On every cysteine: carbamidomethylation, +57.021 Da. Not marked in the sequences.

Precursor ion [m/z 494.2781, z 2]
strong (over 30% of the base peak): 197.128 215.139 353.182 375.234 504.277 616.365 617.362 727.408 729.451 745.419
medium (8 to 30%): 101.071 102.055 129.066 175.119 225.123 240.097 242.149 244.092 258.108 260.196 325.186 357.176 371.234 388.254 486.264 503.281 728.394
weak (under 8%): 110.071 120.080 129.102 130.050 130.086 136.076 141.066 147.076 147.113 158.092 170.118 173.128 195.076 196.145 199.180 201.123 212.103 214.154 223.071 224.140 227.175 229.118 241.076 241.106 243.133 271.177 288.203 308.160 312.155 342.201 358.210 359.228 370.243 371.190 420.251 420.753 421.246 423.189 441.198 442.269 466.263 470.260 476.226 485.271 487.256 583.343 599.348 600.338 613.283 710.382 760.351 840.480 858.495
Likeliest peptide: EIQLESLR
Confidence: near certain
PTMs: none
Monoisotopic mass: 986.5397 Da
Error: +2.0 ppm
Explained intensity: 63%
Order taken from the database: none
Peak annotations:
ion	m/z
Q immonium	101.071
a1	102.055
y1-17	158.092
internal SL-28	173.128
y1	175.119
internal SL	201.123
internal IQ-28	214.154
a2	215.139
b2-18	225.123
internal IQ	242.149
b2	243.133
y2-17	271.177
y2	288.203
b3-18	353.182
y3-17	358.210
b3	371.190
y3	375.234
y7-18^2	420.753
y7-17^2	421.246
b4-18	466.263
parent-18^2	485.271
y4-18	486.264
y4-17	487.256
y4	504.277
y5-18	599.348
y5-17	600.338
y5	617.362
y6-18	727.408
y6-17	728.394
y6	745.419
y7	858.495

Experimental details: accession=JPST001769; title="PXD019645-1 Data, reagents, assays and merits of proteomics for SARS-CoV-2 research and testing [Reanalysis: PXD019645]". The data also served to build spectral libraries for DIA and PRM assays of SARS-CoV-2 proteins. The peptides result from digestion with trypsin. Mass spectrometer: Orbitrap Fusion Lumos.